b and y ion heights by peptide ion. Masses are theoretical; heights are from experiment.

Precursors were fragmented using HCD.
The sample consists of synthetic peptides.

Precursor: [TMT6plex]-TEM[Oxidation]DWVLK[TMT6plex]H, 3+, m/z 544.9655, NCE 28
pic 156.077 intensité 1.000 [y1]
pic 739.410 intensité 0.770 [b8(2+)]
pic 626.419 intensité 0.630 [y3]
pic 722.323 intensité 0.620 [b4]
pic 513.335 intensité 0.500 [y2]
pic 908.402 intensité 0.310 [b5]
pic 456.287 intensité 0.270 [y5(2+)]
pic 313.713 intensité 0.230 [y3(2+)]
pic 1007.471 intensité 0.210 [b6]
pic 725.487 intensité 0.160 [y4]
pic 257.171 intensité 0.090 [y2(2+)]
pic 363.247 intensité 0.060 [y4(2+)]
pic 607.296 intensité 0.060 [b3]
pic 460.260 intensité 0.050 [b2]
pic 1120.555 intensité 0.030 [b7]

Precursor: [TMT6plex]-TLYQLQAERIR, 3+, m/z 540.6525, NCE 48
pic 444.304 intensité 1.000 [y3]
pic 331.218 intensité 0.600 [b1]
pic 175.119 intensité 0.400 [y1]
pic 607.365 intensité 0.350 [b3]
pic 288.203 intensité 0.140 [y2]
pic 735.424 intensité 0.140 [b4]
pic 644.384 intensité 0.040 [y5]
pic 322.696 intensité 0.030 [y5(2+)]
pic 588.827 intensité 0.030 [y9(2+)]
pic 507.296 intensité 0.020 [y8(2+)]
pic 645.370 intensité 0.020 [y10(2+)]
pic 772.442 intensité 0.020 [y6]
pic 885.526 intensité 0.020 [y7]
pic 386.725 intensité 0.010 [y6(2+)]
pic 573.347 intensité 0.010 [y4]
pic 848.508 intensité 0.010 [b5]
pic 1013.585 intensité 0.010 [y8]

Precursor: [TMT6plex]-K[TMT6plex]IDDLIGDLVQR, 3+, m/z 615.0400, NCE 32
pic 465.787 intensité 1.000 [b4(2+)]
pic 664.895 intensité 1.000 [b8(2+)]
pic 408.273 intensité 0.610 [b3(2+)]
pic 515.330 intensité 0.460 [y4]
pic 721.437 intensité 0.370 [b9(2+)]
pic 913.547 intensité 0.330 [y8]
pic 522.329 intensité 0.290 [b5(2+)]
pic 578.871 intensité 0.260 [b6(2+)]
pic 687.378 intensité 0.250 [y6]
pic 1028.573 intensité 0.210 [y9]
pic 770.971 intensité 0.190 [b10(2+)]
pic 175.119 intensité 0.170 [y1]
pic 835.000 intensité 0.130 [b11(2+)]
pic 800.462 intensité 0.110 [y7]
pic 294.218 intensité 0.070 [b1(2+)]
pic 350.760 intensité 0.060 [b2(2+)]
pic 607.381 intensité 0.060 [b7(2+)]
pic 1143.600 intensité 0.050 [y10]
pic 630.357 intensité 0.030 [y5]
pic 303.178 intensité 0.020 [y2]
pic 402.246 intensité 0.020 [y3]
pic 1043.650 intensité 0.020 [b5]
pic 1256.684 intensité 0.020 [y11]
pic 587.428 intensité 0.010 [b1]
pic 930.566 intensité 0.010 [b4]

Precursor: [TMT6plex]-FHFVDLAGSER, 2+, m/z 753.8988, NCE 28
pic 632.336 intensité 1.000 [y6]
pic 875.461 intensité 0.750 [b5]
pic 175.119 intensité 0.500 [y1]
pic 377.239 intensité 0.500 [b1]
pic 1130.559 intensité 0.500 [y10]
pic 514.298 intensité 0.250 [b2]
pic 993.500 intensité 0.250 [y9]

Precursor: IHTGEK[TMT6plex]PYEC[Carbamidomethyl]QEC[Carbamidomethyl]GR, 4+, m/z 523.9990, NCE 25
pic 448.264 intensité 1.000 [b6(2+)]
pic 642.843 intensité 0.720 [b9(2+)]
pic 521.214 intensité 0.580 [y4]
pic 578.322 intensité 0.520 [b8(2+)]
pic 392.171 intensité 0.370 [y3]
pic 649.272 intensité 0.350 [y5]
pic 809.303 intensité 0.210 [y6]
pic 722.858 intensité 0.200 [b10(2+)]
pic 251.150 intensité 0.190 [b2]
pic 405.155 intensité 0.170 [y6(2+)]
pic 496.790 intensité 0.170 [b7(2+)]
pic 232.140 intensité 0.100 [y2]
pic 428.898 intensité 0.100 [b9(3+)]
pic 331.529 intensité 0.090 [b7(3+)]
pic 599.734 intensité 0.070 [y9(2+)]
pic 786.888 intensité 0.070 [b11(2+)]
pic 482.241 intensité 0.060 [b10(3+)]
pic 524.927 intensité 0.060 [b11(3+)]
pic 567.942 intensité 0.060 [b12(3+)]
pic 938.345 intensité 0.060 [y7]
pic 519.245 intensité 0.050 [y10(3+)]
pic 562.259 intensité 0.050 [y11(3+)]
pic 325.140 intensité 0.040 [y5(2+)]
pic 352.198 intensité 0.040 [b3]
pic 175.119 intensité 0.030 [y1]
pic 538.262 intensité 0.030 [b5]
pic 851.409 intensité 0.030 [b12(2+)]
pic 614.949 intensité 0.020 [y13(3+)]
pic 895.520 intensité 0.020 [b6]
pic 196.589 intensité 0.010 [y3(2+)]
pic 299.178 intensité 0.010 [b6(3+)]
pic 385.884 intensité 0.010 [b8(3+)]
pic 551.208 intensité 0.010 [y8(2+)]

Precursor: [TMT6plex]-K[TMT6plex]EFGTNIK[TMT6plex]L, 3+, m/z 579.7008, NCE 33
pic 568.329 intensité 1.000 [b6(2+)]
pic 358.739 intensité 0.859 [b2(2+)]
pic 624.871 intensité 0.648 [b7(2+)]
pic 489.360 intensité 0.634 [y2]
pic 432.273 intensité 0.549 [b3(2+)]
pic 511.308 intensité 0.423 [b5(2+)]
pic 460.784 intensité 0.394 [b4(2+)]
pic 716.487 intensité 0.310 [y4]
pic 602.444 intensité 0.282 [y3]
pic 874.556 intensité 0.254 [y6]
pic 1021.608 intensité 0.254 [b5]
pic 294.218 intensité 0.225 [b1(2+)]
pic 817.534 intensité 0.113 [y5]
pic 575.837 intensité 0.099 [y8(2+)]
pic 1150.667 intensité 0.099 [y8]
pic 1248.735 intensité 0.070 [b7]
pic 587.428 intensité 0.056 [b1]
pic 1135.651 intensité 0.056 [b6]

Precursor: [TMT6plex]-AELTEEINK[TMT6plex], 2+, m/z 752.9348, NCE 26
pic 962.536 intensité 1.000 [y6]
pic 430.250 intensité 0.900 [b2]
pic 902.467 intensité 0.820 [b6]
pic 732.445 intensité 0.780 [y4]
pic 543.334 intensité 0.700 [b3]
pic 773.424 intensité 0.690 [b5]
pic 1075.620 intensité 0.610 [y7]
pic 1204.662 intensité 0.580 [y8]
pic 490.319 intensité 0.560 [y2]
pic 644.382 intensité 0.470 [b4]
pic 1015.551 intensité 0.470 [b7]
pic 301.207 intensité 0.420 [b1]
pic 861.488 intensité 0.390 [y5]
pic 1129.594 intensité 0.380 [b8]
pic 603.403 intensité 0.320 [y3]
pic 376.276 intensité 0.300 [y1]